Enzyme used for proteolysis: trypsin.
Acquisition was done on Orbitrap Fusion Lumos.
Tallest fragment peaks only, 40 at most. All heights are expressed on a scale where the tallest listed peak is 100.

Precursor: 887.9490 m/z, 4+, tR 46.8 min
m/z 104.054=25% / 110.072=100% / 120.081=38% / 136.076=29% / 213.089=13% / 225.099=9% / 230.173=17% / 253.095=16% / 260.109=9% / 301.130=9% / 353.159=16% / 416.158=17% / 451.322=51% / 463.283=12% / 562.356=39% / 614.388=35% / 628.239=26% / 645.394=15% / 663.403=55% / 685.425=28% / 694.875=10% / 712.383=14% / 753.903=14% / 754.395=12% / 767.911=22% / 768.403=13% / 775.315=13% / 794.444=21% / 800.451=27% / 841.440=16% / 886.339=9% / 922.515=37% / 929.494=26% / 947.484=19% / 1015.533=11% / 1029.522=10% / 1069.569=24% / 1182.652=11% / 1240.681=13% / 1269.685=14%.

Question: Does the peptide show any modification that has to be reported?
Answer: Yes, it is modified: a TMTpro tag on the N-terminus and a TMTpro tag on K25.

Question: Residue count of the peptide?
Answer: It contains 25 residues.

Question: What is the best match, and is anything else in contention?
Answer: {"[+304.2071]-SAVTMQFISHQFPDYHDPTIEDAYK[+304.2071]": "very high"}

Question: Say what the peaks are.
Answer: 451.322 is y1, 614.388 is y2, 685.425 is y3, 800.451 is y4, 929.494 is y5, 1240.681 is y8, 463.283 is b2, 562.356 is b3, 663.403 is b4, 794.444 is b5, 1069.569 is b7, 1182.652 is b8, 1269.685 is b9, 767.911 is b11 2+, 841.440 is b12 2+, 947.484 is b14 2+, 645.394 is b4-H2O, 694.875 is b10-H2O 2+, 213.089 is int PD, 225.099 is int SH, 253.095 is int HD, 260.109 is int MQ, 301.130 is int YH, 353.159 is int SHQ, 416.158 is int DYH, 628.239 is int PDYHD, 104.054 is immonium M, 110.072 is immonium H, 120.081 is immonium F, 136.076 is immonium Y

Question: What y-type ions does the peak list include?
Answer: y1, y2, y3, y4, y5 and y8.

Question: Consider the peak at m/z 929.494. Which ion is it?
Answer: m/z 929.494 is assigned as y5, that is, the last 5 residues (EDAYK), charge 1+.

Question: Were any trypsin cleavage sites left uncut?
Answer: The peptide contains none.